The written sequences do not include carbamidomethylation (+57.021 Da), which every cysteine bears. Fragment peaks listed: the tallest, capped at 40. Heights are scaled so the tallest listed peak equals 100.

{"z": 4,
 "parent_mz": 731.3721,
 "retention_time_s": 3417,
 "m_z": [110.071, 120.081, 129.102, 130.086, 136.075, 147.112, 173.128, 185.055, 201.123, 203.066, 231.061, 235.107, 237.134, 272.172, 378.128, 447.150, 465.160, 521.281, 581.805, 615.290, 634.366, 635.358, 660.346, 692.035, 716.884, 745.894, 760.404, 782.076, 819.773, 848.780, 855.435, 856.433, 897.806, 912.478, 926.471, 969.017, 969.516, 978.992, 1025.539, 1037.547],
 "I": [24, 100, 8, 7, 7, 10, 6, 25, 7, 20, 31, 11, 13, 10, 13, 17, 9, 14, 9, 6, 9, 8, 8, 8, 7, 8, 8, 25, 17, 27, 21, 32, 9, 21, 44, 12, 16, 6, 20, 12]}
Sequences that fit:
* DDFSLGNVHLIGYSLGAHVAGYAGNFVK selected as M+1, probability 90%
Bond coverage: 14 of 27
Protein match: Endothelial lipase (LIPG, Q9Y5X9)
Neutral mass: 2921.459 Da (M+1 peak)
Residues whose order the peaks leave open: G6-V8, I11-Y13, S14-A17, G21-Y22, A23-V27
Peak annotations: 147.112 is y1 | 635.358 is y6 | 855.435 is y8 | 926.471 is y9 | 1025.539 is y10 | 581.805 is y11^2 | 745.894 is y15^2 | 912.478 is y18^2 | 969.017 is y19^2 | 1037.547 is y20^2 | 692.035 is y20^3 | 782.076 is y23^3 | 819.773 is y24^3 | 848.780 is y25^3 | 897.806 is y26^3 | 231.061 is b2 | 378.128 is b3 | 465.160 is b4 | 129.102 is y1-18 | 130.086 is y1-17 | 447.150 is b4-18 | 203.066 is a2 | 173.128 is internal SL-28 | 201.123 is internal SL | 235.107 is internal FS | 237.134 is internal VH | 110.071 is immonium H | 120.081 is immonium F | 136.075 is immonium Y | 856.433 is y8 iso1 | 969.516 is y19^2 iso1

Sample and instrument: The sample was sourced from Homo sapiens. The sample was digested using trypsin. The peptide ions were fragmented by HCD.